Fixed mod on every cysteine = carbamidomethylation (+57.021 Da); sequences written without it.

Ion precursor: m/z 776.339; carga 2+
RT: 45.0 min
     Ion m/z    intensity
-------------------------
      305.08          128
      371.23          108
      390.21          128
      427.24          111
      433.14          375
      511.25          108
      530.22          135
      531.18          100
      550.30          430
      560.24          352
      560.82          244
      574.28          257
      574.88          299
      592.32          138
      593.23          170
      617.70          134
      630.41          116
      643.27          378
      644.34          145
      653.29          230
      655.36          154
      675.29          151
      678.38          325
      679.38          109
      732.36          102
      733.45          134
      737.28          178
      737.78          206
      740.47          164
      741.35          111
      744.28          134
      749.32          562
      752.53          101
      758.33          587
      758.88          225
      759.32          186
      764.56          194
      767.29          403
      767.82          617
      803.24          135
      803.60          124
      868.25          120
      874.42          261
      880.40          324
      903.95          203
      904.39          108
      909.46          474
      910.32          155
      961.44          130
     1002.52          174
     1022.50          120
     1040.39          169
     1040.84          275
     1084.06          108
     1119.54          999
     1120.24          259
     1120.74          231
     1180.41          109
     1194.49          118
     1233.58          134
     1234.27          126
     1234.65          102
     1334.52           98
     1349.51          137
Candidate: TTDDPLCAQCATAK, probability 0.99
Modifications: only the fixed ones
Chemical formula: C61H102N18O25S2
Calculated mass: 1550.6705 Da
Explained intensity: 47%
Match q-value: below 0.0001
Protein: Cellulase (AB1Y20_018203, A0AB34JR61)
Location: 372-385
Organism: Prymnesium parvum
Neutral mass: 1550.663 Da
Residues whose order the peaks leave open: A13-K14
Annotated peaks:
mz,ion
1119.54,y10
767.82,precursor-H2O^2
749.32,y7
909.46,y8
550.30,y5
643.27,b6
433.14,b4
560.24,y10^2
678.38,y6
874.42,b8
1002.52,b9
910.32,y8+i
675.29,y12^2
644.34,b6+i
1349.51,y12
530.22,b5
803.24,b7
1233.58,b11
390.21,y4
1022.50,y9
679.38,y6+i
732.36,y7-NH3
1334.52,b12

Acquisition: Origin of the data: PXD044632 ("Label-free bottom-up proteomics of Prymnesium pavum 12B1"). Sample organism: Prymnesium parvum. The sample: strain: 12B1; material: lyophilized cell pellet; extract: tryptic peptides (urea/SDS lysate). Proteins were cut into peptides with trypsin. The measurements used Orbitrap Fusion as the mass spectrometer and CID for fragmentation. MS2 resolution: low (0.5 m/z tolerance).